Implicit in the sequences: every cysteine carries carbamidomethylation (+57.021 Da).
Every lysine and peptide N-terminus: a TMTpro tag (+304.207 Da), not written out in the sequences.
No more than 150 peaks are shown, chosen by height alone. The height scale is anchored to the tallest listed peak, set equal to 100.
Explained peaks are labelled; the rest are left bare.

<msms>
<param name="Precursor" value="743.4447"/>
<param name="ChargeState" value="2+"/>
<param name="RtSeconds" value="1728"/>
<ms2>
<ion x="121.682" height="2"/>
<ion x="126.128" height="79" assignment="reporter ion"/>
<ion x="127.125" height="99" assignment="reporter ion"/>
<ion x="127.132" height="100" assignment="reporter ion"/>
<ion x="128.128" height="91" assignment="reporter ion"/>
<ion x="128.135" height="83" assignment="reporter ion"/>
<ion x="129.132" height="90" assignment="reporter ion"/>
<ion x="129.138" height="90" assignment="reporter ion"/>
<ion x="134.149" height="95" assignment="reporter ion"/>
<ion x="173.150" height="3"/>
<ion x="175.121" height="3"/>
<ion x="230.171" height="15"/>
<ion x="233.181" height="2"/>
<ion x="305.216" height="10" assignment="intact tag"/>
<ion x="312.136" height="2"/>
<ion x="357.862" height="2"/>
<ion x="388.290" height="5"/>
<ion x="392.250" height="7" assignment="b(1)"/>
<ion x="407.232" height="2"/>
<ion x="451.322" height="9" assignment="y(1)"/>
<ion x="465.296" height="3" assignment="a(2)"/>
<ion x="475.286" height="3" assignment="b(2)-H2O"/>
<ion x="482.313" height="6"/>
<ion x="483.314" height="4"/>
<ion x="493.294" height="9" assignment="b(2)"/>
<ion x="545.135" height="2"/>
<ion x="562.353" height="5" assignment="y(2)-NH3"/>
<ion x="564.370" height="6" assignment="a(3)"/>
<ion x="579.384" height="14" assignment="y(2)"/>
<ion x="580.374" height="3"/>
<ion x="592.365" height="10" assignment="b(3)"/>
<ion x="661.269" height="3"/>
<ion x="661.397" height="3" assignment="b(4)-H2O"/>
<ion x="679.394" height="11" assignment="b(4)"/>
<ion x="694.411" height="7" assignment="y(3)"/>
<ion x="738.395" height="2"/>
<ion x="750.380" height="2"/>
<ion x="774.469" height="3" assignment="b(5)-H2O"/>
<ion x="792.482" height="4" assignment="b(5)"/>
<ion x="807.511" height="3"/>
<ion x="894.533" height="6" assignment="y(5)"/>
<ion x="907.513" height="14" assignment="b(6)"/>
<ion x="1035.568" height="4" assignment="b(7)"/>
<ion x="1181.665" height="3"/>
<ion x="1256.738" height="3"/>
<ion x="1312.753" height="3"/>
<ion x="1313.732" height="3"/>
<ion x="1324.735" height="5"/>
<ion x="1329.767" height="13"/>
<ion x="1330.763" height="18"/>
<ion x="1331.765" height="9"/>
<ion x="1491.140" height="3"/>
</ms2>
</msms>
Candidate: STVSLDQK
ID confidence: 99%
Mods: only the fixed ones
Molecular formula: C52[13C]14H114N12[15N]4O21
Monoisotopic mass: 1484.8696 Da
Cleavages seen: 7 of 7
Organism: Mus musculus

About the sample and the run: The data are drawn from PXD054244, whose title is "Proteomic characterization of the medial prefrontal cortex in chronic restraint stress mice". In terms of species, the sample is from Mus musculus. Recorded for this sample: material: medial prefrontal cortex. Proteins were proteolysed with trypsin. The mass spectrometer was Orbitrap Fusion Lumos.